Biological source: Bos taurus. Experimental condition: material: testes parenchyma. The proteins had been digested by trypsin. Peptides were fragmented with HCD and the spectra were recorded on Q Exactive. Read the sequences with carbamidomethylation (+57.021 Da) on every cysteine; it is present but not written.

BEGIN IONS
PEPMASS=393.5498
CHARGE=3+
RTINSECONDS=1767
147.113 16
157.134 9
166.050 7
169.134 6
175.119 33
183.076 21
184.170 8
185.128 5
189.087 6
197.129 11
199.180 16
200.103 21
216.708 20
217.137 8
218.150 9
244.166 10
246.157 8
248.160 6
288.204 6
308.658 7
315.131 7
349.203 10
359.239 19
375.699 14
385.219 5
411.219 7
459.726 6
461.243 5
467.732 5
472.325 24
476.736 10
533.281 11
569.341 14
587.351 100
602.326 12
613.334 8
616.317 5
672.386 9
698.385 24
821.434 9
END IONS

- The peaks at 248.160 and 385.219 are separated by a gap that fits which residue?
  The residue matching the gap of 137.059 is histidine (H), residue mass 137.059.

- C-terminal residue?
  Lysine (K)

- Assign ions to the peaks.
  147.11 -> y1 +K; 248.16 -> y2 +T; 385.22 -> y3 +H; 613.33 -> y5 +DI; 375.70 -> y6²⁺ +H; 821.43 -> y7 +A; 411.22 -> y7²⁺; 476.74 -> y8²⁺ +M; 533.28 -> y9²⁺ +L; 467.73 -> y8-H2O²⁺; 199.18 -> a2

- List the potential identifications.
  ILMAHDIHTK (0.99)

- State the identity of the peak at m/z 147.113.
  It is y1 at m/z 147.113: the last residue (K), charge 1+.

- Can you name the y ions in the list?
  y1, y2, y3, y5, y6, y7, y8 and y9.

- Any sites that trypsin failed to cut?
  None were missed.

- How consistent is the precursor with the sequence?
  Calculation gives m/z 393.5499, hence an error of -0.2 ppm.